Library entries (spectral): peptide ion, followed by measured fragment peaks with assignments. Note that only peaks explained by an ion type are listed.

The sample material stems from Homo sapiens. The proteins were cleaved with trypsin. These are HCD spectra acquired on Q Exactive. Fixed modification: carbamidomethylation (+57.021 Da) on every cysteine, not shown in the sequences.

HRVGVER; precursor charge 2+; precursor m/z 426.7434
-----
110.071 <547> = imm(H)
112.087 <99> = imm(R-NH3)
158.092 <161> = y1-NH3
175.119 <968> = y1
277.140 <368> = b2-NH3
294.167 <181> = b2
358.215 <141> = y6 2+
418.229 <999> = prec-NH3 2+
460.250 <141> = y4
521.328 <113> = a5
549.323 <116> = b5
559.318 <677> = y5
650.370 <236> = a6
678.366 <507> = b6
698.392 <241> = y6-NH3
-----
Probability correct: 0.98

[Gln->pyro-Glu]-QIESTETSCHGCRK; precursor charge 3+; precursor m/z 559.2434
-----
102.055 <458> = imm(E)
110.071 <57> = imm(H)
129.102 <160> = y1-H2O
147.112 <54> = y1
161.092 <49> = int. ST-CO
171.076 <145> = int. ST-H2O
189.086 <66> = int. ST
197.128 <999> = a2
203.102 <53> = int. TE-CO
225.123 <265> = b2
231.097 <70> = int. TE
354.165 <115> = b3
409.181 <77> = y6 2+
452.696 <191> = y7 2+
503.219 <532> = y8 2+
520.264 <190> = y4
567.741 <375> = y9 2+
609.259 <69> = y10-H2O 2+
618.264 <447> = y10 2+
652.775 <116> = y11-H2O 2+
657.322 <182> = y5
661.780 <741> = y11 2+
717.296 <260> = y12-H2O 2+
726.301 <218> = y12 2+
817.352 <92> = y6
904.387 <141> = y7
1005.431 <128> = y8
1134.473 <48> = y9
-----
Probability correct: 0.99

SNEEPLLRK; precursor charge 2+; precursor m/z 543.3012
-----
102.055 <56> = imm(E)
129.102 <97> = y1-H2O
174.087 <37> = a2
185.056 <114> = b2-NH3
202.082 <348> = b2
231.097 <30> = int. EE-CO
241.082 <45> = int. EE-H2O
244.093 <46> = int. NE
259.092 <56> = int. EE
303.214 <42> = y2
313.721 <80> = y5 2+
314.098 <132> = b3-NH3
331.124 <199> = b3
369.236 <35> = y6-H2O 2+
416.297 <47> = y3
433.757 <46> = y7-H2O 2+
443.140 <33> = b4-NH3
460.165 <30> = b4
480.329 <44> = int. PLLR
529.381 <45> = y4
534.786 <33> = prec-NH3 2+
609.412 <44> = y5-NH3
626.433 <999> = y5
737.464 <42> = y6-H2O
755.476 <241> = y6
866.508 <58> = y7-H2O
884.518 <290> = y7
-----
Probability correct: 0.99